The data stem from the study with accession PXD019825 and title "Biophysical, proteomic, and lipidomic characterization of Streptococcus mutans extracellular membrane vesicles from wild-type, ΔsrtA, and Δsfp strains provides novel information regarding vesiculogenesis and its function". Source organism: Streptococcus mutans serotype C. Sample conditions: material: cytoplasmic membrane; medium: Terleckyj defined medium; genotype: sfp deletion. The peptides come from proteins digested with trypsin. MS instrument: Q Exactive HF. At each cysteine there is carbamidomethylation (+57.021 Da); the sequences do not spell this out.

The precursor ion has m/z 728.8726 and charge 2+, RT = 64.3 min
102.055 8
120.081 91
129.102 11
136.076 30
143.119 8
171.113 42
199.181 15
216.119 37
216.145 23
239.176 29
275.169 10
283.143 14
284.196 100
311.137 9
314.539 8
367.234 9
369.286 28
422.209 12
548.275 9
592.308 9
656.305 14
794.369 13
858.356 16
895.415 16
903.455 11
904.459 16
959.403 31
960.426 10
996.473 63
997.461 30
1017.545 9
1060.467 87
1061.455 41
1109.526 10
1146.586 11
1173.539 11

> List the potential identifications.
{"IGLITTSDSFM[Oxidation]AGK": "99%"}

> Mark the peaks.
120.081: Imm-F
129.102: y1-H2O
143.119: a2
171.113: b2
275.169: y3
284.196: b3
422.209: y4
592.308: y6-CH4SO
656.305: y6
794.369: y8-CH4SO
858.356: y8
895.415: y9-CH4SO
959.403: y9
1017.545: b10-H2O
1060.467: y10
1173.539: y11

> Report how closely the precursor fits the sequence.
Calc. m/z 728.8712, error +1.9 ppm.

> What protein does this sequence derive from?
adenosylhomocysteine nucleosidase (IGS65_000600, A0AAX1K3F0), residues 142 to 155.

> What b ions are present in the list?
b2 and b3.

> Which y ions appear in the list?
y3, y4, y6, y8, y9, y10 and y11.